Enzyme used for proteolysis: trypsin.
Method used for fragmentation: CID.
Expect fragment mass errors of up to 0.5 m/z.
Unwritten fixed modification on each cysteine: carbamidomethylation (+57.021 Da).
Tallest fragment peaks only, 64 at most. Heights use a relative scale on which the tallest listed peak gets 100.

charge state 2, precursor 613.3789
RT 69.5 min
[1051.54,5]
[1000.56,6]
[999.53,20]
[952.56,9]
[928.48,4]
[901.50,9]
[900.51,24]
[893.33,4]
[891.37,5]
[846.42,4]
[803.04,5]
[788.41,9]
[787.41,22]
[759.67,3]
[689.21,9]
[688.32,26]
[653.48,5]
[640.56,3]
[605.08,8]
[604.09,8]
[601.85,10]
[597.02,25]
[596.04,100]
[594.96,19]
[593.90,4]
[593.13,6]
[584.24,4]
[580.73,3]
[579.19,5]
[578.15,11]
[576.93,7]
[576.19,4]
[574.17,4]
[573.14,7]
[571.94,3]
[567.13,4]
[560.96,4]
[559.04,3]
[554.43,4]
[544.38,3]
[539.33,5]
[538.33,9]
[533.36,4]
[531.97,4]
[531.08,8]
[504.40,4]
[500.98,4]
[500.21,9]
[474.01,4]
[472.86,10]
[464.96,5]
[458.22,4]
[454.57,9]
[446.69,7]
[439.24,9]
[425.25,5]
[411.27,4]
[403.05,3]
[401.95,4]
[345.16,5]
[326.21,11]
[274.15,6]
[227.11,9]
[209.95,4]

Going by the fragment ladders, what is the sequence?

Precursor neutral mass is 1224.743 Da (m/z 613.3789, charge state 2+).

For the y series, read from the C-terminus and start from water plus a proton (19.018):
y2 274.15: +255.13 = a gap, perhaps R + V
y3 345.16: +71.01 = A
y4 458.22: +113.06 = L/I
y6 688.32: +230.10 = a gap, perhaps D + D, or E + T, or M + V
y7 787.41: +99.09 = V
y8 900.51: +113.10 = L/I
y9 999.53: +99.02 = V
Remaining mass between the last y ion and MH+: 226.22 = a gap, perhaps E + P, or L/I + L/I

b series | from N-terminus | start H+ (1.007):
b2 227.11: +226.10 = a gap, perhaps E + P, or L/I + L/I
b3 326.21: +99.10 = V
b4 439.24: +113.03 = L/I
b5 538.33: +99.09 = V
b6 653.48: +115.15 = D
b? 952.56: +299.08 = a gap, perhaps L/I + W
b? 1051.54: +98.98 = V
From the last b ion to the whole peptide (MH+ - H2O): 156.20 = R

Between the cleavages of b 653.48 and y 458.22, by the precursor mass: 115.06 = D

Combined: [226.10]VLVDDLAVR. These steps give only the mass of each gap. L = Leu or Ile.

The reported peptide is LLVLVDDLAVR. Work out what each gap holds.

226.10: LL, 226.168 by calculation
Total: 1224.744 Da calculated, 1224.743 Da from the precursor.

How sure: 0.99
Matched peaks:
ion	m/z
b2+	227.11
y2+	274.15
b3+	326.21
y3+	345.16
a4+	411.27
b4+	439.24
y4+	458.22
y9++	500.21
b5+	538.33
b6+	653.48
y6+	688.32
y6+ isotope	689.21
y7+	787.41
y7+ isotope	788.41
y8+	900.51
y8+ isotope	901.50
b9+	952.56
y9+	999.53
y9+ isotope	1000.56
b10+	1051.54